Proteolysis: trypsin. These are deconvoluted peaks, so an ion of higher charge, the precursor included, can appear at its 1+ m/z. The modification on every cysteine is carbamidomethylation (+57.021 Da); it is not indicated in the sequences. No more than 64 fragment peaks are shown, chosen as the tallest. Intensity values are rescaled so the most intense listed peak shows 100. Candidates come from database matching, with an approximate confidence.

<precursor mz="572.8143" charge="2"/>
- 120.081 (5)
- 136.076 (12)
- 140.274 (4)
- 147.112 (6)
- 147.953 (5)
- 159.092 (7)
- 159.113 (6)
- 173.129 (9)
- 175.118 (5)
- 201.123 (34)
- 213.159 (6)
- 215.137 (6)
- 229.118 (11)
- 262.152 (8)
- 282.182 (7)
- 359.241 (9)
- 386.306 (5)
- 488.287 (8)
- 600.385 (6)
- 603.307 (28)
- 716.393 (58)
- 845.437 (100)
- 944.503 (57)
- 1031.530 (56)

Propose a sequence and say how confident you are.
{"LSVELDEIRA": "99%"}

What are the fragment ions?
173.129 a2, 201.123 b2, 229.118 internal-VE, 282.182 b3-H2O, 359.241 y3, 488.287 y4, 603.307 y5, 716.393 y6, 845.437 y7, 944.503 y8, 1031.530 y9

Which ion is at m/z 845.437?
mz=845.437; ion=y7; description=the last 7 residues (ELDEIRA), charge 1+

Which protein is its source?
receptor protein serine/threonine kinase (LOC113505189, A0A7E5WS61, Trichoplusia ni), residues 514 to 523.